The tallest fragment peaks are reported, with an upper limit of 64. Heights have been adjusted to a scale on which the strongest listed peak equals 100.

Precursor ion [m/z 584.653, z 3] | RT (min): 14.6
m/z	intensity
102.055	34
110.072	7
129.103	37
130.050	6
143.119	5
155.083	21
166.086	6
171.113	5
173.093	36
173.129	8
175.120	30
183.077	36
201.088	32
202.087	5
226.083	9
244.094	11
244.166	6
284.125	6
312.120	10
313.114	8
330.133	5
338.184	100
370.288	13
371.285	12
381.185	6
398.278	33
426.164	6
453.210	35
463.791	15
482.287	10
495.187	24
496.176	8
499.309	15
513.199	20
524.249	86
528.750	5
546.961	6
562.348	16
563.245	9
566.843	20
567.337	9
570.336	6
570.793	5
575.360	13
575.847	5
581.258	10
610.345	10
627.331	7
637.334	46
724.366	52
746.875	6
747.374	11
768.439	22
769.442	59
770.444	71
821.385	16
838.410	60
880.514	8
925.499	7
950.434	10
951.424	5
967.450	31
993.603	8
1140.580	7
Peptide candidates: {"IKQEIGSASLDQGLHR": "fairly high, 90%"}
Modified residues: none
Formula: C74H126N24O25
Theoretical neutral mass: 1750.9326 Da
Share of listed intensity explained: 11%
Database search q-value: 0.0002
Protein: DUF445 domain-containing protein (DEACI_1045, A0A8S0WEV0)
Location: 153-168
Residues whose order the peaks leave open: K2-E4, G6-A8, S9-D11, G13-H15
Peaks accounted for: imm E 102.055 | y1 175.120 | y14-17^2+ 747.374 | y5 610.345 | y4 482.287 | y12^2+ 627.331 | y8 925.499 | y11 1140.580 | imm H 110.072 | y14-18^2+ 746.875 | y15^3+ 546.961 | y11^2+ 570.793
Likely co-fragmented peptide: EAENSLADYR/2 at m/z 584.27, with b2 201.088 | b3 330.133 | y2 338.184 | y3 453.210 | y4 524.249 | y5 637.334 | y6 724.366 | y7 838.410 | y8 967.450

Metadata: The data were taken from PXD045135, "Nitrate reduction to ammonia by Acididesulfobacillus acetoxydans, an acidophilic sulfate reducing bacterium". The analysed material came from Acididesulfobacillus acetoxydans. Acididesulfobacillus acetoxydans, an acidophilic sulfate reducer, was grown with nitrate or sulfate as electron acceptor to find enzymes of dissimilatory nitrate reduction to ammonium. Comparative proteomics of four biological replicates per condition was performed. Recorded for this sample: strain: DSM 29876; material: cells; medium: anoxic basal medium with glycerol and yeast extract; time: mid-exponential phase; treatment: sulfate as electron acceptor (20 mM sulfate). Protein cleavage by trypsin. The instrument was Orbitrap Exploris 480, and the fragmentation method was HCD.